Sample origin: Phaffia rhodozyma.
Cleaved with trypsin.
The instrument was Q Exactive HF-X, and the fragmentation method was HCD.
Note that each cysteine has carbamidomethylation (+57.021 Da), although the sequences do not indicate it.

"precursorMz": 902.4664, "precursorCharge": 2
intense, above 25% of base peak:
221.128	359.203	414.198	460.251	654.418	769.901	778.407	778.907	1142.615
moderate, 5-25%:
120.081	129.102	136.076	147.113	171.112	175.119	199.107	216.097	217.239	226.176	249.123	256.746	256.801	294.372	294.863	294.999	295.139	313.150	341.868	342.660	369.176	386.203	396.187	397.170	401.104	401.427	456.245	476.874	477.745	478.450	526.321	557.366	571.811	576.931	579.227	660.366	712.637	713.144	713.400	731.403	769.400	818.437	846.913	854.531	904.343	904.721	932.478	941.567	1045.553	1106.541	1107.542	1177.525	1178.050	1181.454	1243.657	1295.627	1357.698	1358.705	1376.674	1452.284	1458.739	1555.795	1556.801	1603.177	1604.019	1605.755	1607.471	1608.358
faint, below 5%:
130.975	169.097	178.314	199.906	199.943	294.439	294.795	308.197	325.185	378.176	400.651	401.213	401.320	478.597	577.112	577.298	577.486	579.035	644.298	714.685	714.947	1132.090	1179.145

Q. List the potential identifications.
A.
1. TFPTNTPLNSASITPSR (confidence 99%)

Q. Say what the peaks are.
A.
m/z 1142.615: y11
m/z 778.907: y15^2 isotope
m/z 778.407: y15^2
m/z 221.128: a2
m/z 414.198: internal PTNT
m/z 359.203: y3
m/z 769.901: y15-H2O^2 isotope
m/z 460.251: y4
m/z 313.150: internal PTN
m/z 769.400: y15-H2O^2
m/z 1556.801: y15 isotope
m/z 249.123: b2
m/z 660.366: y6
m/z 932.478: y9
m/z 818.437: y8
m/z 1358.705: y13 isotope
m/z 1357.698: y13
m/z 1243.657: y12
m/z 1555.795: y15
m/z 175.119: y1
m/z 731.403: y7
m/z 295.139: internal PTN-H2O
m/z 571.811: y11^2
m/z 120.081: immonium F
m/z 1458.739: y14
m/z 1045.553: y10
m/z 386.203: internal LNSA
m/z 644.298: b6-H2O
m/z 325.185: internal PLN

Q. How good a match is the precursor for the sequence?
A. Compared with the calculated m/z (902.4654), the error amounts to +1.1 ppm.

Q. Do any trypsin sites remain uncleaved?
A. Zero.

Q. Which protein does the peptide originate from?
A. Eukaryotic translation initiation factor 3 subunit I (TIF34, A0A0F7SN73), residues 227 to 243.